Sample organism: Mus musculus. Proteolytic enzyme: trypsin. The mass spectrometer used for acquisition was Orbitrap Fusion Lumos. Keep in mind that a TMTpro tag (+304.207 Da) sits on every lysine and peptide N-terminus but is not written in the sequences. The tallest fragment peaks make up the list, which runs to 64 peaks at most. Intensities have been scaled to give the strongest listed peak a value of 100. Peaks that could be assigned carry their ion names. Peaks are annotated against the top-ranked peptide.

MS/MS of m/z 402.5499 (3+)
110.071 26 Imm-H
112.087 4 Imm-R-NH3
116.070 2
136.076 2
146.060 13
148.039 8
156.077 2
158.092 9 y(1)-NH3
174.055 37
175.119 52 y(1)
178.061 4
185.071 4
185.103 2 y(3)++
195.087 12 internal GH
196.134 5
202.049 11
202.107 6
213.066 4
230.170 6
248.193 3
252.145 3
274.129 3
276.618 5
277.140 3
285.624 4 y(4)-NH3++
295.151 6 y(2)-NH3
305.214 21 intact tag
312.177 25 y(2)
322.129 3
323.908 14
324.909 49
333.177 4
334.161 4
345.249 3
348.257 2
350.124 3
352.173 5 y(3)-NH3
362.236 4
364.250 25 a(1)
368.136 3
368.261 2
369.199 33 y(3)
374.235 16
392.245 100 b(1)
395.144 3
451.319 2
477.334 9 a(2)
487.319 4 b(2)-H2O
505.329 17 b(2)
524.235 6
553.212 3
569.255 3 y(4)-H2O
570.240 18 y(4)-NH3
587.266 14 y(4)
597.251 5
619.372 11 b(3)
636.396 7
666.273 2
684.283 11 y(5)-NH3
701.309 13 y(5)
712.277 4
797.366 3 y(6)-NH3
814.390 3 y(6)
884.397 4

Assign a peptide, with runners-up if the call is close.
1. SLNW(+31.99)GHR 0.90